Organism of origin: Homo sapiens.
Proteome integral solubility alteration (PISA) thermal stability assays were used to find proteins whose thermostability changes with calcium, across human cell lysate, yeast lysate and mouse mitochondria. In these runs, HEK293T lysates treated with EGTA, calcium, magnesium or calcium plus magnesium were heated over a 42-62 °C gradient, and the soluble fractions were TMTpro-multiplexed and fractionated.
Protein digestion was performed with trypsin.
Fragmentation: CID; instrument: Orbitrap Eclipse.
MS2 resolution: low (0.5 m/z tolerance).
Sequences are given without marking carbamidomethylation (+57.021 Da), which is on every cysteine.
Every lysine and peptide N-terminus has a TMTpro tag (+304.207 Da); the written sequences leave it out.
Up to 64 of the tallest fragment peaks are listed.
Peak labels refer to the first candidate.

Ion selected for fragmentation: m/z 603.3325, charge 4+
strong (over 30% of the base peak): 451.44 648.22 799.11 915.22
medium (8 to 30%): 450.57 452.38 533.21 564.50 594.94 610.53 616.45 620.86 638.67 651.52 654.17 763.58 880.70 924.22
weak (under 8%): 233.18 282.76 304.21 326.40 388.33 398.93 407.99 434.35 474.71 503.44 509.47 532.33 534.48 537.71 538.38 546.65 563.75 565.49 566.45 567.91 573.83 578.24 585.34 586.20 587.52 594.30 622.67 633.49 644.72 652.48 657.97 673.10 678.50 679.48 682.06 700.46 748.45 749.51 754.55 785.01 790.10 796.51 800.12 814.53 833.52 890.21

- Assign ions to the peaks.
  326.40: y(3)²⁺, 407.99: y(4)²⁺, 451.44: y(1), 452.38: y(1) isotope, 533.21: b(2), 564.50: y(2), 565.49: y(2) isotope, 573.83: b(7)²⁺, 616.45: b(3)-H2O, 638.67: b(8)²⁺, 651.52: y(3), 652.48: y(3) isotope, 682.06: b(9)²⁺, 763.58: b(10)²⁺, 796.51: y(4)-H2O, 799.11: b(11)²⁺, 814.53: y(4), 880.70: b(12)²⁺, 915.22: b(13)-H2O²⁺, 924.22: b(13)²⁺

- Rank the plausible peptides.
  IDTRNELESYAYSLK
Conf.: almost certain

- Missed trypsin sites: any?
  The chain stayed uncut after R4, which makes 1.

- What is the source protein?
  Endoplasmic reticulum chaperone BiP (HSPA5, P11021), residues 559 to 573.

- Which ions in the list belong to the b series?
  b2, b7, b8, b9, b10, b11, b12 and b13.

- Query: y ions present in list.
  y1, y2, y3 and y4.